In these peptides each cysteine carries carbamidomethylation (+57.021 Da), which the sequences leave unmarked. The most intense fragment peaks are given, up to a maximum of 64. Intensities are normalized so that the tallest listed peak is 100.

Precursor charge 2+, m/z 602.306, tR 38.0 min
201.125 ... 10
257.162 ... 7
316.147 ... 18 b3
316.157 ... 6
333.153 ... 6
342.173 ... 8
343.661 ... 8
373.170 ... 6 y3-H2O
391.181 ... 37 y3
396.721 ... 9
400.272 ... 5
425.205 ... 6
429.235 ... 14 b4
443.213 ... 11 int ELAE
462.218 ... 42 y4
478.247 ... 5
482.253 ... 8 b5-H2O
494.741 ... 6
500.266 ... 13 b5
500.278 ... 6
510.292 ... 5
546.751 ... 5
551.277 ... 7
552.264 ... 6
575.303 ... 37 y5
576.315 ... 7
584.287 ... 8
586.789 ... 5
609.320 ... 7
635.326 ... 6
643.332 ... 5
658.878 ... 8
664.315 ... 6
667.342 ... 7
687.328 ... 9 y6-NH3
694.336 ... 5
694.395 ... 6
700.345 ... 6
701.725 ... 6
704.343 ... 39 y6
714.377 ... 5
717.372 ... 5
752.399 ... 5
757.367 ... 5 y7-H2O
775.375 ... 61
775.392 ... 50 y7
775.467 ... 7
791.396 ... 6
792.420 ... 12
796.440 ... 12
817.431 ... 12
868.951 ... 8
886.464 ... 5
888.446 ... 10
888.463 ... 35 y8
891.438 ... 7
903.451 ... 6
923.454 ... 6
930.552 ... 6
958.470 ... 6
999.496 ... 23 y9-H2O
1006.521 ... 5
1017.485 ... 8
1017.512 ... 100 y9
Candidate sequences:
1. SVELAEIAEDK (prob. 99%)
Modified residues: none | Matched intensity: 54% | Protein match: Tetratricopeptide repeat protein (NEF87_002794, A0ABY6HSM3) | Residues: 416-426 | Protein's organism: Candidatus Lokiarchaeum

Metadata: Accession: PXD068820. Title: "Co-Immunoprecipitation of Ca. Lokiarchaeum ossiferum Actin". Sampled organism(s): Candidatus Lokiarchaeum ossiferum. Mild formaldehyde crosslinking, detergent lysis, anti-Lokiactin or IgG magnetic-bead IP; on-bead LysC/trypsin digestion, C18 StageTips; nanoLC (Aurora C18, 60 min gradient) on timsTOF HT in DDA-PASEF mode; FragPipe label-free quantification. Sample conditions: material: formaldehyde-crosslinked cell lysate; treatment: IgG beads (control); extract: immunoprecipitation, on-bead digest. Digestion: trypsin. The experiment used timsTOF HT as its mass spectrometer.